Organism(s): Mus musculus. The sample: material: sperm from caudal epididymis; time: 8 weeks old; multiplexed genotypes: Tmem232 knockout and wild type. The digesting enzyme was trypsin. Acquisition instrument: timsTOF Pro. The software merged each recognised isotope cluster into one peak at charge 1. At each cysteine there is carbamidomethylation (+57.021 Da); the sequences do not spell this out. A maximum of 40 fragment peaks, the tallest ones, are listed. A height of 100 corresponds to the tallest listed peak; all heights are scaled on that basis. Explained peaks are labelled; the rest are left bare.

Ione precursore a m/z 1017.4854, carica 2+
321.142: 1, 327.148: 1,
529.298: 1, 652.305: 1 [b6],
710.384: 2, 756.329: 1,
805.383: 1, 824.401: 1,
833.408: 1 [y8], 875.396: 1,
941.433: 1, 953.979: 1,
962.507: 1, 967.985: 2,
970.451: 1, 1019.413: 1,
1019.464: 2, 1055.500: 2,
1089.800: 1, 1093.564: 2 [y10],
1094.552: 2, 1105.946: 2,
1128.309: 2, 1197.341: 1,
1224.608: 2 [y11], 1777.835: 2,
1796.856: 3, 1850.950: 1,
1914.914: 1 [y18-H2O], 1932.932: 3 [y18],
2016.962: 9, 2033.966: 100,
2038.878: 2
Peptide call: THSPQTSAMLFTVDNEAGK
Confidence in the match: 90%
Molecular formula: C86H136N24O31S
Theoretical neutral mass: 2032.9524 Da
Precursor mass error: +1.9 ppm
Bonds covered: 5 of 18